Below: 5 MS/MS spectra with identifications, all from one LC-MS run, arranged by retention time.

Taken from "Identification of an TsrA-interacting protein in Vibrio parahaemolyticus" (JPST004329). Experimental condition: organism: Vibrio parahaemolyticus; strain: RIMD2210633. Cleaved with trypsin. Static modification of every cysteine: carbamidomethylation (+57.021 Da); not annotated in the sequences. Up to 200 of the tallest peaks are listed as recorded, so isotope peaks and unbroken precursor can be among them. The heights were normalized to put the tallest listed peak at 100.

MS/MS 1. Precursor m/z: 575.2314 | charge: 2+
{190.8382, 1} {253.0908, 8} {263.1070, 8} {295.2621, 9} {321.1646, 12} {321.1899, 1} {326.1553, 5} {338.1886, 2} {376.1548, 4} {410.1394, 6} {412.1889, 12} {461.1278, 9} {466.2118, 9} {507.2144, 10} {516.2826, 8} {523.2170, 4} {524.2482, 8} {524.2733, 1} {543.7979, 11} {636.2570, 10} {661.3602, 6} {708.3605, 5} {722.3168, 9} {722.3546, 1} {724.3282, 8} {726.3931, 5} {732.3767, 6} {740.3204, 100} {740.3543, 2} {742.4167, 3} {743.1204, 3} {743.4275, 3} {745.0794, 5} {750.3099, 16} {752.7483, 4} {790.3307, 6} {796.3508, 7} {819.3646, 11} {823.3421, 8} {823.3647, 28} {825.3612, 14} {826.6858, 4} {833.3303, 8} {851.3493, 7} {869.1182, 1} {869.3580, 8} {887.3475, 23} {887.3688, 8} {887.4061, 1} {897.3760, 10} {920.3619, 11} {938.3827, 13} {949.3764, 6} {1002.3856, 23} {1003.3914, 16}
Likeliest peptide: FDM(+15.99)SEYGER
Confidence: high, 98%
Precursor mass error: +3.3 ppm | Residues the ladder does not order: S4-E5, Y6-R9
Explained peaks: 524.2482 = y(4)+ | 740.3204 = y(6)+ | 887.3475 = y(7)+ | 1002.3856 = y(8)+ | 263.1070 = b(2)+ | 410.1394 = b(3)+ | 507.2144 = y(4)-NH3+ | 636.2570 = y(5)-NH3+ | 722.3168 = y(6)-H2O+ | 823.3647 = y(7)-CH4SO+ | 869.3580 = y(7)-H2O+ | 938.3827 = y(8)-CH4SO+ | 1003.3914 = y(8)+ isotope

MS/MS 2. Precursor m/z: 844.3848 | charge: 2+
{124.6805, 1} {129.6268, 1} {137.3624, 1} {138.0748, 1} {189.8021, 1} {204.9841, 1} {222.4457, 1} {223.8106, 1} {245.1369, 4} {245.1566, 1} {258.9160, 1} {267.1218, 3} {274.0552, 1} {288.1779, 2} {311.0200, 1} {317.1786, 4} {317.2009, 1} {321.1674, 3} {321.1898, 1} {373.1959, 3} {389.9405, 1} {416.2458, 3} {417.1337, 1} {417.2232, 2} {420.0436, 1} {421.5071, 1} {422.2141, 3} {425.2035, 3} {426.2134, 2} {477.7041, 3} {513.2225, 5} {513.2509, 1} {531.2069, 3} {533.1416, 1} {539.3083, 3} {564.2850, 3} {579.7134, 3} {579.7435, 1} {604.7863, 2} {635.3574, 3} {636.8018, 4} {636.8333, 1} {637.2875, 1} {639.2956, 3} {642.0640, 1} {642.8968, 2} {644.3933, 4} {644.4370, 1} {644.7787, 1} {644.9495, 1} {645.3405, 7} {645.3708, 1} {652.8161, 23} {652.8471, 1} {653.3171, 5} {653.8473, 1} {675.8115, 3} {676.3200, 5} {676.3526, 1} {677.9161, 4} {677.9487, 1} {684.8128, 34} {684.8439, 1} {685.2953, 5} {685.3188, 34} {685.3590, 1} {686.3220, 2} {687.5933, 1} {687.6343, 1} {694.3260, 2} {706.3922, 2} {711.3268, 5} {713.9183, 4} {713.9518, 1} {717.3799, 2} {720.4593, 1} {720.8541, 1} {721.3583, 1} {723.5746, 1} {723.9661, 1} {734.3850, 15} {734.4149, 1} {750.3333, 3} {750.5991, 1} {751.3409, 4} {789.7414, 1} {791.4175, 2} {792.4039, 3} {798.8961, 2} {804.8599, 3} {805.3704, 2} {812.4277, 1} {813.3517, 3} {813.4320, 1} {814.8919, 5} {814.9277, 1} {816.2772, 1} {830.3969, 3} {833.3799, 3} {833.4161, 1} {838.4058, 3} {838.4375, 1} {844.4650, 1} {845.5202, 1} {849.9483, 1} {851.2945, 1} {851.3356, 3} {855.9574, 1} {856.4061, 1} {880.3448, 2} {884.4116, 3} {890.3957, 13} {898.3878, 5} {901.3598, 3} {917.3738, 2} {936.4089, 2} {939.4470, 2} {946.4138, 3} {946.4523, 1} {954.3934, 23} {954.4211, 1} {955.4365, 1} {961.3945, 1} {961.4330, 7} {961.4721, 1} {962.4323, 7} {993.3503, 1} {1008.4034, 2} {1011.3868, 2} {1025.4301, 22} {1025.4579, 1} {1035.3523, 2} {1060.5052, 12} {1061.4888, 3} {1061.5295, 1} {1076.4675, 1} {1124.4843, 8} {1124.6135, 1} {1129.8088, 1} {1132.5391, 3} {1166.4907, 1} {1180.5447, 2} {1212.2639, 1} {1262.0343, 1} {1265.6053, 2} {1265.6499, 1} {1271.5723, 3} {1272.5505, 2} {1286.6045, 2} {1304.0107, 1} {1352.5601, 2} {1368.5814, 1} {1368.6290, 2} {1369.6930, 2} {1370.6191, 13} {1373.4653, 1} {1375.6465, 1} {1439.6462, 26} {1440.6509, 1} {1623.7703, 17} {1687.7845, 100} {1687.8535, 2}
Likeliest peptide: TFAPFVAGM(+15.99)GHMSYR
Confidence: fairly high, 95%
Precursor mass error: -5.7 ppm | Residues the ladder does not order: T1-F2, G10-H11, M12-S13, Y14-R15
Explained peaks: 750.3333 = y(6)+ | 954.3934 = y(8)+ | 477.7041 = y(8)++ | 1025.4301 = y(9)+ | 513.2225 = y(9)++ | 1124.4843 = y(10)+ | 1271.5723 = y(11)+ | 1368.6290 = y(12)+ | 684.8128 = y(12)++ | 1439.6462 = y(13)+ | 417.2232 = b(4)+ | 564.2850 = b(5)+ | 734.3850 = b(7)+ | 791.4175 = b(8)+ | 1132.5391 = b(11)+ | 675.8115 = b(13)++ | 833.3799 = y(7)-CH4SO+ | 880.3448 = y(7)-NH3+ | 890.3957 = y(8)-CH4SO+ | 961.4330 = y(9)-CH4SO+ | 1008.4034 = y(9)-NH3+ | 1060.5052 = y(10)-CH4SO+ | 652.8161 = y(12)-CH4SO++ | 711.3268 = y(13)-H2O++ | 645.3405 = b(6)-H2O+ | 1286.6045 = b(13)-CH4SO+ | 706.3922 = a(7)+ | 1687.7845 = parent+ | 653.3171 = y(12)-CH4SO++ isotope | 685.3188 = y(12)++ isotope | 962.4323 = y(9)-CH4SO+ isotope | 1440.6509 = y(13)+ isotope

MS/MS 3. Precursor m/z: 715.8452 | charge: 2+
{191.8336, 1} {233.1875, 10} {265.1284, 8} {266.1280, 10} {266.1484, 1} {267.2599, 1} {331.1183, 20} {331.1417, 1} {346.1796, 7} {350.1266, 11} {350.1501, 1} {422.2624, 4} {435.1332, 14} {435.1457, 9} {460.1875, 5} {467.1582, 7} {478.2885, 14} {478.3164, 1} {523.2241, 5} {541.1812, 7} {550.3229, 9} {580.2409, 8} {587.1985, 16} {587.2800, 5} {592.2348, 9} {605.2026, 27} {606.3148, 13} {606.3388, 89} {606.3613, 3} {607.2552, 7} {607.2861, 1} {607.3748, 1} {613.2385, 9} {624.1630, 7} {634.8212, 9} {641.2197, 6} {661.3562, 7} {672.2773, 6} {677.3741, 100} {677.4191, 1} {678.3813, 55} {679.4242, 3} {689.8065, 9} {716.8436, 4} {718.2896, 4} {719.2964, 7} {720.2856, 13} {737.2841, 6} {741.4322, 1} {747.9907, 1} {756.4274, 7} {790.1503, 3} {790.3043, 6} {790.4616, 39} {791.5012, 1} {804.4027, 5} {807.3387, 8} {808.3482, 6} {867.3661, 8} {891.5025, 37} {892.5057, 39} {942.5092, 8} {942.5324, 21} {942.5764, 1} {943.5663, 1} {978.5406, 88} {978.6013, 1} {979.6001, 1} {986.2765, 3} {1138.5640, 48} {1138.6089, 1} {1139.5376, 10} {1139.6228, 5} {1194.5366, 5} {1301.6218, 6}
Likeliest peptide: EYCSTLAGAGVFR
Confidence: high, 99%
Precursor mass error: +6.9 ppm | Residues the ladder does not order: G8-R13
Explained peaks: 606.3388 = y(6)+ | 677.3741 = y(7)+ | 790.4616 = y(8)+ | 891.5025 = y(9)+ | 978.5406 = y(10)+ | 1138.5640 = y(11)+ | 1301.6218 = y(12)+ | 641.2197 = b(5)+ | 435.1332 = b(3)-H2O+ | 807.3387 = b(7)-H2O+ | 678.3813 = y(7)+ isotope | 808.3482 = b(7)-H2O+ isotope | 892.5057 = y(9)+ isotope

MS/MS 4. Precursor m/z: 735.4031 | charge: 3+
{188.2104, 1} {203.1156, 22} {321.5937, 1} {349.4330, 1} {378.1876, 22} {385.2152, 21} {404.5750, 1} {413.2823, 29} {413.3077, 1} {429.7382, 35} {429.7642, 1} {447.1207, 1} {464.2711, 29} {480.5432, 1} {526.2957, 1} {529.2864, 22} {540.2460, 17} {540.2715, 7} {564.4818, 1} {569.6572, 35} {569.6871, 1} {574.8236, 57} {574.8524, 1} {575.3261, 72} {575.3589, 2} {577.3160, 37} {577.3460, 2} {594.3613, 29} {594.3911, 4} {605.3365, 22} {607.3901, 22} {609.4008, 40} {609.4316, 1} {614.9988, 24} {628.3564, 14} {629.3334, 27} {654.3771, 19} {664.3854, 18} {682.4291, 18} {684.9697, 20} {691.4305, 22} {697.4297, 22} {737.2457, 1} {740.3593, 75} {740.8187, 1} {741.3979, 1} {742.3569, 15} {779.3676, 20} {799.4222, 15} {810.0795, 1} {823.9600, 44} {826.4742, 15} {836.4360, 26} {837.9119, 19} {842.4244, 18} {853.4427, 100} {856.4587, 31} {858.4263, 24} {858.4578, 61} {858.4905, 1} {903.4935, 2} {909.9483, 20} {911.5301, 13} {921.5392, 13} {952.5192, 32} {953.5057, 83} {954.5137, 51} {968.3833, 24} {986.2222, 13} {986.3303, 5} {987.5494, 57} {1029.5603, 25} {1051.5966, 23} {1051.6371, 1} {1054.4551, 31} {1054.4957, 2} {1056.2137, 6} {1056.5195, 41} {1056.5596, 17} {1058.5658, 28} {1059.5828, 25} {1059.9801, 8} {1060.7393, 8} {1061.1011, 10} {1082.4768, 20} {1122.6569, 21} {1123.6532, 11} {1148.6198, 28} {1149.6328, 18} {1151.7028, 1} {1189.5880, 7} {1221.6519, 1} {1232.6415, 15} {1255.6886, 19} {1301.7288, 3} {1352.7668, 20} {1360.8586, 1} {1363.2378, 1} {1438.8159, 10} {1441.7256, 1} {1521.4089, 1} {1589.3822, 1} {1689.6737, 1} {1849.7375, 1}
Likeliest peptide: TESLEKGLPTPVVITVYSDR
Confidence: fairly high, 90%
Precursor mass error: +6.3 ppm | Residues the ladder does not order: T1-E2, S3-L8, P9-T10, T15-V16, Y17-R20
Explained peaks: 540.2460 = y(4)+ | 740.3593 = y(6)+ | 853.4427 = y(7)+ | 952.5192 = y(8)+ | 1051.5966 = y(9)+ | 526.2957 = y(9)++ | 1148.6198 = y(10)+ | 574.8236 = y(10)++ | 987.5494 = y(18)++ | 858.4578 = b(8)+ | 429.7382 = b(8)++ | 1056.5596 = b(10)+ | 577.3160 = b(11)++ | 836.4360 = y(7)-NH3+ | 1232.6415 = y(11)-NH3+ | 823.9600 = b(16)-H2O++ | 609.4008 = int PVVITV | 575.3261 = y(10)++ isotope | 1149.6328 = y(10)+ isotope

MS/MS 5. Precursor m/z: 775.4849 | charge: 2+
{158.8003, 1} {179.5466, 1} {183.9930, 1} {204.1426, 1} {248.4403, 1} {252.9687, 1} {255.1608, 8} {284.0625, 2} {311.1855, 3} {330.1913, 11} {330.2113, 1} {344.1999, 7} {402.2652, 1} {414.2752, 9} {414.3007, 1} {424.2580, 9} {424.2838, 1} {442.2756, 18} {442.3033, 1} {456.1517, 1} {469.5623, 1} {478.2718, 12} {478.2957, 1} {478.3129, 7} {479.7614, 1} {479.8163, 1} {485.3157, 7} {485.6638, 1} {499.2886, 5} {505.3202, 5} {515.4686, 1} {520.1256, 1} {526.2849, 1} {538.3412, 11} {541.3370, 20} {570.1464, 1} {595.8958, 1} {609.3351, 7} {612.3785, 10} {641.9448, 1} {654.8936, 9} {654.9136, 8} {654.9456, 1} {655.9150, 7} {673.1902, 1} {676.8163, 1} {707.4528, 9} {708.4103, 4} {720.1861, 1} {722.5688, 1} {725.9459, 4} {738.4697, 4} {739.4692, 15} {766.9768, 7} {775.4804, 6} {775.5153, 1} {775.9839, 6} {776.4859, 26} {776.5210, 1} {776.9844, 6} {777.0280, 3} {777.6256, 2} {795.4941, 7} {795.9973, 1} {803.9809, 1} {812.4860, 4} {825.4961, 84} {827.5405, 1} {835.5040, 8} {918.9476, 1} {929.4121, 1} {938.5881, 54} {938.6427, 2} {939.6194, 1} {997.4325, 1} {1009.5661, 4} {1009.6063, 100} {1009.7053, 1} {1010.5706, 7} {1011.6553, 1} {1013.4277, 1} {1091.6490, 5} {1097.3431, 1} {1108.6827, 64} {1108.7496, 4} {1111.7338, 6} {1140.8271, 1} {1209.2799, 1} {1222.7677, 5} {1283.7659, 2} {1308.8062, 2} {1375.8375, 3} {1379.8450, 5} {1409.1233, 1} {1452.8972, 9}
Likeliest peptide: VAASIVAISSIHLLR
Confidence: high, 99%
Precursor mass error: +13.0 ppm | Residues the ladder does not order: S4-I5, S10-I11, H12-L14
Explained peaks: 538.3412 = y(4)+ | 738.4697 = y(6)+ | 825.4961 = y(7)+ | 938.5881 = y(8)+ | 1009.6063 = y(9)+ | 505.3202 = y(9)++ | 1108.6827 = y(10)+ | 1308.8062 = y(12)+ | 654.8936 = y(12)++ | 1379.8450 = y(13)+ | 725.9459 = y(14)++ | 442.2756 = b(5)+ | 541.3370 = b(6)+ | 612.3785 = b(7)+ | 812.4860 = b(9)+ | 1375.8375 = b(14)+ | 1091.6490 = y(10)-NH3+ | 424.2580 = b(5)-H2O+ | 707.4528 = b(8)-H2O+ | 414.2752 = a(5)+ | 766.9768 = parent-NH3++ | 775.4804 = parent++ | 775.9839 = parent++ isotope